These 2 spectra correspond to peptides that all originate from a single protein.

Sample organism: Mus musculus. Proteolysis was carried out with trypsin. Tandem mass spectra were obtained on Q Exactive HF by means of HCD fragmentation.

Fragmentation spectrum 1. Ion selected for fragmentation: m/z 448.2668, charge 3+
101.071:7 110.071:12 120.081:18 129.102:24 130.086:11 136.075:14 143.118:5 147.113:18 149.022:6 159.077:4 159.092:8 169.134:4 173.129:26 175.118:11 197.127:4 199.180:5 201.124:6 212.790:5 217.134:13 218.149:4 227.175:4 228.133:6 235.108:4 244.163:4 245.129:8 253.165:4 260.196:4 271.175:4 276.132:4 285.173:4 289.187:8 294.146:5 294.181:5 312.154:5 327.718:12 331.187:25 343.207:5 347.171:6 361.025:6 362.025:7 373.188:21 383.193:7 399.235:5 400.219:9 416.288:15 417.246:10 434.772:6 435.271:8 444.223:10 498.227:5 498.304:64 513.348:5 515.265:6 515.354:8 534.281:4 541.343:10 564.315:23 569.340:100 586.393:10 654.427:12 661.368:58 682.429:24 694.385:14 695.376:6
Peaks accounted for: 147.113: y1; 218.149: y2; 289.187: y3; 417.246: y4; 564.315: y5; 661.368: y6; 331.187: y6(2+); 498.304: b4; 569.340: b5; 285.173: b5(2+); 682.429: b6; 129.102: y1-H2O; 130.086: y1-NH3; 201.124: y2-NH3; 271.175: y3-H2O; 399.235: y4-H2O; 400.219: y4-NH3; 253.165: b2-NH3; 541.343: a5; 654.427: a6; 217.134: internal-PF-CO; 245.129: internal-PF; 276.132: internal-FQ; 347.171: internal-FQA; 373.188: internal-PFQ; 444.223: internal-PFQA; 515.265: internal-PFQAA; 101.071: imm. Q; 120.081: imm. F
First choice: LRLDALPFQAAK (prob. 99%)

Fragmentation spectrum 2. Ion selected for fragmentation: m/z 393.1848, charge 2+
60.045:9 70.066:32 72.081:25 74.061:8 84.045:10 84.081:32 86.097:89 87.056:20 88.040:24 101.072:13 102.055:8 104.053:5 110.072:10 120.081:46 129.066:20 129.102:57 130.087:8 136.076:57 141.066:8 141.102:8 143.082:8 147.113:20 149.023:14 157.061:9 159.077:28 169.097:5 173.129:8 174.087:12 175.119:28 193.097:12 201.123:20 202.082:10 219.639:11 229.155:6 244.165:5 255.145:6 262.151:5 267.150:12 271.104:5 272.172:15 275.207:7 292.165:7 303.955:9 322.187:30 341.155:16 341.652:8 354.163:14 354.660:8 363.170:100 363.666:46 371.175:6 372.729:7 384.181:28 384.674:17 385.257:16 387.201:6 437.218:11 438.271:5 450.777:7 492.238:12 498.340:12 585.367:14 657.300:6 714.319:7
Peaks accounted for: 175.119: y1; 322.187: y2; 437.218: y3; 657.300: y5; 714.319: y6; 129.066: b2; 101.072: a2; 384.181: p-H2O(2+); 384.674: p-NH3(2+); 88.040: imm. D; 120.081: imm. F; 136.076: imm. Y
First choice: AGGYDFR (prob. 90%)

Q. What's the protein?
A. Nebulin-related-anchoring protein (Nrap, Q80XB4).